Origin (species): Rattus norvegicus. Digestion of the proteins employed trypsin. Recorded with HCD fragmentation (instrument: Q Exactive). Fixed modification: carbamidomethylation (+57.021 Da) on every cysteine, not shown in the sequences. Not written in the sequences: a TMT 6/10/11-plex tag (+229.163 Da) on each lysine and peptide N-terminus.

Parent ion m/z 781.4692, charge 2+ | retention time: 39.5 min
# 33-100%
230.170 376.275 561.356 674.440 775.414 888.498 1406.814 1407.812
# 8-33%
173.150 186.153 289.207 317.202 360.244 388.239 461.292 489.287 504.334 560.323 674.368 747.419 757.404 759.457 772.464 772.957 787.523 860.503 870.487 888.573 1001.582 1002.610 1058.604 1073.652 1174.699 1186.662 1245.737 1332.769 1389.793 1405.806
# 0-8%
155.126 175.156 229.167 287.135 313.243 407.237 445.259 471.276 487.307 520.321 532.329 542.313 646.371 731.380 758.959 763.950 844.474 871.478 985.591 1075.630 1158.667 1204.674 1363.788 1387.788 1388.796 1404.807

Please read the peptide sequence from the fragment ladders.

In neutral form, the 2+ precursor at m/z 781.4692 has a mass of 1560.924 Da.

Stepping through the y ions from the C-terminus, beginning from water plus a proton (19.018):
y1 376.275: +357.257 = K(+229.16)
y2 504.334: +128.059 = Q
y3 561.356: +57.022 = G
y4 674.440: +113.084 = L/I
y5 787.523: +113.083 = L/I
y6 888.573: +101.050 = T
y7 1002.610: +114.037 = N
y8 1073.652: +71.042 = A
y9 1174.699: +101.047 = T
y10 1245.737: +71.038 = A
Gap from the last y ion to MH+: 316.19 = S with the terminal +229.16

b ladder as read from the N-terminus, with a proton (1.007) as the base:
b1 317.202: +316.195 = S with the terminal +229.16
b2 388.239: +71.037 = A
b3 489.287: +101.048 = T
b4 560.323: +71.036 = A
b5 674.368: +114.045 = N
b6 775.414: +101.046 = T
b7 888.498: +113.084 = L/I
b8 1001.582: +113.084 = L/I
b9 1058.604: +57.022 = G
b10 1186.662: +128.058 = Q
From the end of the b ladder to the whole peptide (MH+, less water): 357.26 = K(+229.16)

matched_peptide = SATANTILGQK; calculated_mass = 1560.924 Da. The steps do not tell L from I, so the letters chosen there are not shown by the ladders.

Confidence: very strong
Assigned peaks:
ion	m/z
whole tag	230.170
y3	561.356
y4	674.440
b6	775.414
y1	376.275
b7	888.498
b3	489.287
b1	317.202
b2	388.239
b5	674.368
b8	1001.582
p-NH3^2	772.957
b4	560.323
y5	787.523
y7	1002.610
p-H2O^2	772.464
y2	504.334
a2	360.244
y8	1073.652
y6	888.573
b7-H2O	870.487
y9	1174.699
a6	747.419
a1	289.207
b6-H2O	757.404
b9	1058.604
b10	1186.662
y10	1245.737
a7	860.503
a3	461.292
a4	532.329
a5	646.371
b4-H2O	542.313
b7-NH3	871.478
b3-H2O	471.276
y2-NH3	487.307
a10	1158.667
y7-NH3	985.591
int(TAN)	287.135